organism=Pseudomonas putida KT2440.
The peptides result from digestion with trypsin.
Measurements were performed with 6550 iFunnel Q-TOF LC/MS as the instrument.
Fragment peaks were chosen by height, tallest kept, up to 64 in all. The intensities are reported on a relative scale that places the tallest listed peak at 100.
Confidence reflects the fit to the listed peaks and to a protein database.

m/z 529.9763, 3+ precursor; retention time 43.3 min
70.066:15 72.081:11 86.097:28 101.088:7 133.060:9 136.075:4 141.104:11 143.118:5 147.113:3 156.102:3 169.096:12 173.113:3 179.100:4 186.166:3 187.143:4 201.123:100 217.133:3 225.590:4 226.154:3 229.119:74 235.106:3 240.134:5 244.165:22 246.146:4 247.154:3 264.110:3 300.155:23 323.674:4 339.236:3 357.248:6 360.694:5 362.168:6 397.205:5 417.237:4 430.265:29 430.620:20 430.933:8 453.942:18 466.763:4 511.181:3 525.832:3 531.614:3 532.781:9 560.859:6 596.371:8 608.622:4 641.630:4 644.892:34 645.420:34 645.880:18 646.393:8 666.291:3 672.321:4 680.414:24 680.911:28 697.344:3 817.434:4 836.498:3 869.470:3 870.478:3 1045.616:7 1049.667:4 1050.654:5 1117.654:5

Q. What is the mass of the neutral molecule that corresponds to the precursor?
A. The value is 1586.907 Da, the product of (m/z − 1.00728) and 3.

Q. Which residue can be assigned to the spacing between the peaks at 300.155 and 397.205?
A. The gap is 97.050, which matches proline (P), residue mass 97.053.

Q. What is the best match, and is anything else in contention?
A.
1. DIAPAAPVHFLVIPK | very high

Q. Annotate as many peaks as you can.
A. {"201.123": "a2", "229.119": "b2", "644.892": "y12++", "430.265": "y12+++", "86.097": "immonium L/I", "680.911": "y13++ isotope", "680.414": "y13++", "300.155": "b3", "244.165": "y2", "453.942": "y13+++", "70.066": "immonium P", "169.096": "internal AP", "72.081": "immonium V", "141.104": "internal AP-CO", "596.371": "y11++", "357.248": "y3", "397.205": "b4", "240.134": "internal APA", "147.113": "y1", "226.154": "y2-H2O", "836.498": "y7-NH3", "339.236": "y3-H2O"}